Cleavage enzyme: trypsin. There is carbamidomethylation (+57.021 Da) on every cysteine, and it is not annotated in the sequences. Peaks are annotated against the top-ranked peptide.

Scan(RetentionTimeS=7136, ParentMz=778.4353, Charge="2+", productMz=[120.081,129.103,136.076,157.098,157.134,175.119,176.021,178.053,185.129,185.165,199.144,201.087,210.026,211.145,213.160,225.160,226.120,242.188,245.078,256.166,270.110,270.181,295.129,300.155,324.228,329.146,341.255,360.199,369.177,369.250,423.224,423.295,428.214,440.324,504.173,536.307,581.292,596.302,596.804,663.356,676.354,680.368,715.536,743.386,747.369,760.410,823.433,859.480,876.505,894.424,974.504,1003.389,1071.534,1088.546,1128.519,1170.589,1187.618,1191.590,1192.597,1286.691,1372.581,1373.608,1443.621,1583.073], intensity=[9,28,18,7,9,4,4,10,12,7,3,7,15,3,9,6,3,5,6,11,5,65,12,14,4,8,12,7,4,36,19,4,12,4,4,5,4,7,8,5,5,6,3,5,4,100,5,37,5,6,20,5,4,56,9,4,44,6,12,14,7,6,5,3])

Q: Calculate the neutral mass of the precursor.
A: 1554.856 Da = 2 × (m/z − 1.00728).

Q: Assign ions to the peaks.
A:
- y_1, 175.119
- y_3, 360.199
- y_6, 663.356
- y_7, 760.410
- y_8, 859.480
- y_9, 974.504
- y_10, 1088.546
- y_11, 1187.618
- y_12, 1286.691
- b_2, 157.098
- b_3, 270.181
- b_4, 369.250
- y_7-NH3, 743.386
- y_11-NH3, 1170.589
- b_7-NH3, 680.368
- a_2, 129.103
- a_3, 242.188
- a_4, 341.255
- internal VI-CO, 185.165
- internal VV, 199.144
- internal VI, 213.160
- internal VND, 329.146
- internal DVPG, 369.177
- internal VVND, 428.214
- imm F, 120.081

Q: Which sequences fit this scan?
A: {"GVIVVNDVPGFVANR": "confident"}
Further peaks fit a co-eluting peptide: IADESFDGDALKFE, charge 2, m/z 778.86; its peaks: b_2 185.129, y_2 295.129, b_3 300.155, y_3 423.224, y_4 536.307, y_8 894.424, y_10 1128.519, y_13 1443.621